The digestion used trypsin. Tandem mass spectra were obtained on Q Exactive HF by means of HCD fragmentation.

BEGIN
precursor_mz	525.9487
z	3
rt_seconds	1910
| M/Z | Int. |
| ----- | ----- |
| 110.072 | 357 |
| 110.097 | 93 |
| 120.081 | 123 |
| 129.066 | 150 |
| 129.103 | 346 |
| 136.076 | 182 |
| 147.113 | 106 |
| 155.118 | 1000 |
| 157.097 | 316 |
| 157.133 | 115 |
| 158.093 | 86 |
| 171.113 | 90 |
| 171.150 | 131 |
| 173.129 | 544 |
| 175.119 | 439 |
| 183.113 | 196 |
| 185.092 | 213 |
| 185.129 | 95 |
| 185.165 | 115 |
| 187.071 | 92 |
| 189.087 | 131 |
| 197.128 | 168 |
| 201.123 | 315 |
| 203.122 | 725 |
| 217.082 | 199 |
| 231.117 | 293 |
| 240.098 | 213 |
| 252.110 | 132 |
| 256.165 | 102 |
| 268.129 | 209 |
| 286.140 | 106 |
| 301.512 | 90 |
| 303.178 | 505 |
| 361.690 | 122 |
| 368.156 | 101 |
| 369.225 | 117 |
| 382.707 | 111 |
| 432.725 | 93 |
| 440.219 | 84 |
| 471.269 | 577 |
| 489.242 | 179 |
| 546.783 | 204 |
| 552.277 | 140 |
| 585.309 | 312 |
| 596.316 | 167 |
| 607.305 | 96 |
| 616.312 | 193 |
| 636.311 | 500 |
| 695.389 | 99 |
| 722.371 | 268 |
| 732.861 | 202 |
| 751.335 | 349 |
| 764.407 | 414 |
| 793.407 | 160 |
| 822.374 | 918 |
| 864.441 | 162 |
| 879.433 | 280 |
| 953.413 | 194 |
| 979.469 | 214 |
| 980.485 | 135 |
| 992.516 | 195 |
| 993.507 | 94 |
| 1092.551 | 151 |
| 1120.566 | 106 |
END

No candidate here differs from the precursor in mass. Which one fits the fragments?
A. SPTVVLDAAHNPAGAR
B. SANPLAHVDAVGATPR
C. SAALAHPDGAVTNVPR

Candidate A: SPTVVLDAAHNPAGAR. b and y ions that find a matching peak: 15 for A, 1 for B and 1 for C.

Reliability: near certain, 99%
Labelled peaks:
- 110.072: immonium H
- 157.097: a2
- 158.093: y1-NH3
- 175.119: y1
- 185.092: b2
- 268.129: b3-H2O
- 286.140: b3
- 303.178: y3
- 361.690: y7++
- 432.725: y9++
- 471.269: y5
- 546.783: y11++
- 585.309: y6
- 596.316: y12++
- 722.371: y7
- 793.407: y8
- 864.441: y9
- 979.469: y10
- 1092.551: y11
Likely interfering peptide: VMADFADGAR (2+), giving b2 231.117, y5 489.242, y6 636.311, y7 751.335, y8 822.374, y9 953.413